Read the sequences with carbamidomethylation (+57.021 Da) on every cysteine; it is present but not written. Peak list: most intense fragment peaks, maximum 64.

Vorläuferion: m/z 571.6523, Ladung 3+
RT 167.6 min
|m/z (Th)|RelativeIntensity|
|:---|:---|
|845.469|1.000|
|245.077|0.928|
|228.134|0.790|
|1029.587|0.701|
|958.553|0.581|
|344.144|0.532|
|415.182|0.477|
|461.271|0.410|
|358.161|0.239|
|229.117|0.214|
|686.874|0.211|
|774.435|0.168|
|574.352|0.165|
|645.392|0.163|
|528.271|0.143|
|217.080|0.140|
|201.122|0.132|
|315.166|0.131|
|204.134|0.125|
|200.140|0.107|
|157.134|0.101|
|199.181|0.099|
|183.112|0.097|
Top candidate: GGIIDEVALAEALKEGK 99%
PTMs: none; Molecular formula: C75H129N19O26; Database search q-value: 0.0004; Precursor neutral mass: 1711.935 Da; Residues the ladder does not order: G1-I3, D5-V7, K14-E15, G16-K17
Fragment matches:
  200.14 a3
  201.12 ID-CO internal
  204.13 y2
  217.08 DE-CO internal
  228.13 b3
  229.12 ID internal
  245.08 DE internal
  315.17 y3-H2O
  344.14 DEV internal
  358.16 IDE internal
  415.18 DEVA internal
  461.27 y4
  574.35 y5
  645.39 y6
  686.87 y13^2
  774.44 y7
  845.47 y8
  958.55 y9
  1029.59 y10

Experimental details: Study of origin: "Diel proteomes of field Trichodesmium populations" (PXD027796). Field populations of the nitrogen-fixing cyanobacterium Trichodesmium were sampled over a diel cycle in the subtropical Atlantic to follow day-night oscillations of the proteome. Colonies were collected in biological triplicate at several time points, and the study asks how photosynthesis and nitrogen fixation can occur together during the day. Sample conditions: organism: Trichodesmium; material: colonies of mixed morphology; setting: open ocean surface, subtropical Atlantic; extract: SDS protein extract, tryptic digest. Enzyme: trypsin. Which instrument? Q Exactive HF.